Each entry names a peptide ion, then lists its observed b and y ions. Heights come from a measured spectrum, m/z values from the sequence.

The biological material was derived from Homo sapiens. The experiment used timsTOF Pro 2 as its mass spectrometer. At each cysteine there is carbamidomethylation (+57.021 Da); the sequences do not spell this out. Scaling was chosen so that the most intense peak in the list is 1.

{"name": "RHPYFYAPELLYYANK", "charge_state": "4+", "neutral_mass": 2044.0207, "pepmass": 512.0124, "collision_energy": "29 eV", "mz": [294.167, 495.256, 516.756, 554.283, 581.277, 658.320, 701.352, 771.404, 864.415, 935.452], "rel": [0.49, 0.44, 0.62, 0.71, 0.70, 0.36, 1.00, 0.50, 0.15, 0.43], "annotation": ["b2", "y4", "b8++", "b4", "b9++", "y5", "b5", "y6", "b6", "b7"]}

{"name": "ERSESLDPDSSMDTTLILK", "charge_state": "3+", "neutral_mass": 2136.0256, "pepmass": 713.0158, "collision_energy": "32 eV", "mz": [260.197, 373.183, 373.281, 467.768, 558.744, 587.413, 602.260, 660.839, 688.460, 702.342, 718.353, 725.294, 803.487, 817.369, 934.528, 1004.499, 1021.560, 1029.448, 1108.592, 1223.619], "rel": [0.36, 0.09, 0.28, 0.40, 0.61, 0.16, 0.37, 1.00, 0.18, 0.27, 0.33, 0.38, 0.25, 0.52, 0.22, 0.32, 0.32, 0.49, 0.30, 0.27], "annotation": ["y2", "b3", "y3", "y8++", "b10++", "y5", "b11++", "y12++", "y6", "b6", "y13++", "b13++", "y7", "b7", "y8", "y18++", "y9", "b9", "y10", "y11"]}

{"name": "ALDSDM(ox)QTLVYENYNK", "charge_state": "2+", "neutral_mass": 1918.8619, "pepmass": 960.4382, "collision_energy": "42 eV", "mz": [261.156, 502.214, 538.262, 649.250, 667.305, 777.308, 830.368, 878.356, 929.436, 991.440, 1042.520, 1090.509, 1143.568, 1253.572, 1271.627, 1382.614, 1418.662], "rel": [0.83, 0.70, 0.66, 1.00, 0.70, 0.48, 0.61, 0.79, 1.00, 0.71, 0.40, 0.84, 0.44, 0.58, 0.20, 0.27, 0.36], "annotation": ["y2", "b5", "y4", "b6", "y5", "b7", "y6", "b8", "y7", "b9", "y8", "b10", "y9", "b11", "y10", "b12", "y11"]}

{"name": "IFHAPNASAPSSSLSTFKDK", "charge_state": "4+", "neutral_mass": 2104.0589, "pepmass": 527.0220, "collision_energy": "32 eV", "mz": [390.235, 398.219, 455.233, 469.256, 537.303, 547.275, 550.285, 598.812, 634.307, 634.330, 638.351, 680.352, 713.365, 725.383, 734.365, 751.389, 770.386, 838.421, 838.467, 909.458, 925.499, 1012.531, 1099.563, 1196.616], "rel": [0.38, 1.00, 0.42, 0.29, 0.32, 0.79, 0.51, 0.39, 0.40, 0.43, 0.13, 0.36, 0.47, 0.33, 0.24, 0.41, 0.55, 0.34, 0.19, 0.30, 0.39, 0.40, 0.27, 0.27], "annotation": ["y3", "b3", "b9++", "b4", "y4", "b11++", "y10++", "y11++", "b13++", "y12++", "y5", "b6", "y14++", "y6", "b15++", "b7", "y15++", "b8", "y7", "b9", "y8", "y9", "y10", "y11"]}

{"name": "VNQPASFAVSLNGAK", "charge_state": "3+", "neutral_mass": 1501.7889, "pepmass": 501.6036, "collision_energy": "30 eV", "mz": [275.171, 342.177, 344.703, 389.214, 439.230, 502.298, 510.267, 581.317, 589.330, 597.299, 645.346, 688.399, 702.367, 744.367, 759.436, 815.405, 906.504, 993.536, 1064.573, 1161.626], "rel": [0.15, 0.45, 0.31, 0.18, 0.31, 0.18, 0.26, 0.25, 1.00, 0.17, 0.08, 0.69, 0.10, 0.29, 0.38, 0.37, 0.09, 0.25, 0.07, 0.12], "annotation": ["y3", "b3", "y7++", "y4", "b4", "y5", "b5", "y12++", "y6", "b6", "y13++", "y7", "y14++", "b7", "y8", "b8", "y9", "y10", "y11", "y12"]}

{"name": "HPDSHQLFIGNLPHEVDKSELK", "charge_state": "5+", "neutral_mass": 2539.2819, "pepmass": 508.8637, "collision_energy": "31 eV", "mz": [235.119, 260.197, 350.146, 351.651, 360.200, 389.239, 408.193, 437.178, 476.271, 538.270, 542.785, 574.237, 591.312, 604.366, 623.802, 702.295, 719.393, 733.386, 789.928, 797.400, 815.379, 818.462, 947.504, 962.448, 1076.532, 1084.563, 1181.616], "rel": [0.50, 0.57, 0.44, 0.69, 0.63, 0.85, 0.31, 0.52, 0.53, 0.74, 0.63, 0.46, 0.97, 0.35, 0.57, 1.00, 0.34, 0.81, 0.58, 0.47, 0.54, 0.48, 0.33, 0.54, 0.38, 0.16, 0.16], "annotation": ["b2", "y2", "b3", "b6++", "y6++", "y3", "b7++", "b4", "y4", "b9++", "y9++", "b5", "y10++", "y5", "b11++", "b6", "y6", "y13++", "y14++", "b14++", "b7", "y7", "y8", "b8", "b19++", "y9", "y10"]}

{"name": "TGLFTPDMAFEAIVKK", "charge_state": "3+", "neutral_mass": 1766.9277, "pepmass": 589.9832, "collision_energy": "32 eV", "mz": [558.397, 624.836, 675.360, 687.440, 748.895, 805.437, 834.508, 905.545, 934.434, 1036.586, 1151.613], "rel": [0.86, 0.13, 0.82, 0.83, 1.00, 0.69, 1.00, 0.62, 0.19, 0.08, 0.85], "annotation": ["y5", "y11++", "y12++", "y6", "y13++", "y14++", "y7", "y8", "b9", "y9", "y10"]}